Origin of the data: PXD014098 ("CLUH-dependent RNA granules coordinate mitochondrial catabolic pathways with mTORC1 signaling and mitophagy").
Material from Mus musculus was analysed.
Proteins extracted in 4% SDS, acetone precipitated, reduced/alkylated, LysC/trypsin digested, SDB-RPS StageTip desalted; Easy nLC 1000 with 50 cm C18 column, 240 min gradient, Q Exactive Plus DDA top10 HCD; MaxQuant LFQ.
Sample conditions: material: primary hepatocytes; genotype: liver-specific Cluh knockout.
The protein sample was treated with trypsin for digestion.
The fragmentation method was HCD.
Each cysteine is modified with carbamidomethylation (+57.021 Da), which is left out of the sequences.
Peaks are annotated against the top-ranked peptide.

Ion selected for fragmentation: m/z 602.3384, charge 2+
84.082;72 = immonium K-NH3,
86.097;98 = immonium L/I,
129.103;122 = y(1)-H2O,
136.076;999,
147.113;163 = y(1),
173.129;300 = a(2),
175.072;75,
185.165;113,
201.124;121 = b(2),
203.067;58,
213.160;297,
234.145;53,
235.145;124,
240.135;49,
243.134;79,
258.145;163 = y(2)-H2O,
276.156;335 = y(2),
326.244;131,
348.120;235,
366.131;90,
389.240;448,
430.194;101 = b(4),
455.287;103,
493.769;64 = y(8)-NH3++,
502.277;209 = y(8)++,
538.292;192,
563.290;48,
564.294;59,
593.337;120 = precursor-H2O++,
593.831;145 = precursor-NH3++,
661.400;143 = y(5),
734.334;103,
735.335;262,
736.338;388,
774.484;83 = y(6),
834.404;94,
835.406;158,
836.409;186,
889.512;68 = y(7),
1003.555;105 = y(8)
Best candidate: SLNDITKREK [99%]
Monoisotopic mass: 1202.6619 Da; Explained intensity: 36%; Bonds covered: 6 of 9; Protein's organism: Mus musculus; Observed mass: 1202.662 Da; Order taken from the database: S1-L2, T6-R8